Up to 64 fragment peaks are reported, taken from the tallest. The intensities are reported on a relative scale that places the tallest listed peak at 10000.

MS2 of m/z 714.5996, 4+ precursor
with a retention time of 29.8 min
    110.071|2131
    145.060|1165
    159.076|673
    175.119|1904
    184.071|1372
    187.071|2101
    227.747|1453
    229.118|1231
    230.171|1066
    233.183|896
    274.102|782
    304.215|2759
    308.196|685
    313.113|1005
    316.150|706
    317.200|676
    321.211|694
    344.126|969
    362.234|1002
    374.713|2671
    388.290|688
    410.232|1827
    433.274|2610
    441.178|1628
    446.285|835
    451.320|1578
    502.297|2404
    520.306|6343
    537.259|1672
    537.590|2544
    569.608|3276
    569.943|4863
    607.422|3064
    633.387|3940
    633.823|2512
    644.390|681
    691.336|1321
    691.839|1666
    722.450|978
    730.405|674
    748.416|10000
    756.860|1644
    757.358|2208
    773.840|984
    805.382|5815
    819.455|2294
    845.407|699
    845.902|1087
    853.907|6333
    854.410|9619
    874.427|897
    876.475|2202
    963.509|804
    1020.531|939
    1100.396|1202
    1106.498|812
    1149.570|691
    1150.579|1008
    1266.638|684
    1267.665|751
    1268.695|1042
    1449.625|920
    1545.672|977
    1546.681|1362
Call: (tmtpro)-GASLDAGSGEPPMDYHEDDK(tmtpro)R
Conf.: 0.99
Calculated mass: 2854.3689 Da | Share of listed intensity explained: 81% | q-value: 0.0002 | Source protein: Anoctamin-1 (ANO1, Q5XXA6) | Location: 105-125 | Organism: Homo sapiens | Residues whose order the peaks leave open: Y15-D18
Marked peaks:
y1: 175.119
y2: 607.422
y2^2: 304.215
y3: 722.450
y7: 1266.638
y7^2: 633.823
y8^2: 691.336
y9^2: 756.860
y10^2: 805.382
y10^3: 537.259
y11^2: 853.907
y11^3: 569.608
b1: 362.234
b2: 433.274
b3: 520.306
b4: 633.387
b5: 748.416
b6: 819.455
b7: 876.475
b8: 963.509
b9: 1020.531
b10: 1149.570
y4-H2O^2: 410.232
y11-NH3^2: 845.407
b3-H2O: 502.297
b5-H2O: 730.405
int(GS): 145.060
int(AS): 159.076
int(DA): 187.071
int(LD): 229.118
int(SGE): 274.102
int(SLD): 316.150
int(PMD): 344.126
int(PPMD): 441.178
imm(H): 110.071
y10^3+i: 537.590
y11^3+i: 569.943
y8^2+i: 691.839
y9^2+i: 757.358
y11-NH3^2+i: 845.902
y11^2+i: 854.410

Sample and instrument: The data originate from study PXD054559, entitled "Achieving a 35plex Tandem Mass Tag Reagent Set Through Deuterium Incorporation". The sample was sourced from Homo sapiens. Experimental condition: material: cells. The proteins had been digested by trypsin. Fragmentation was carried out by HCD.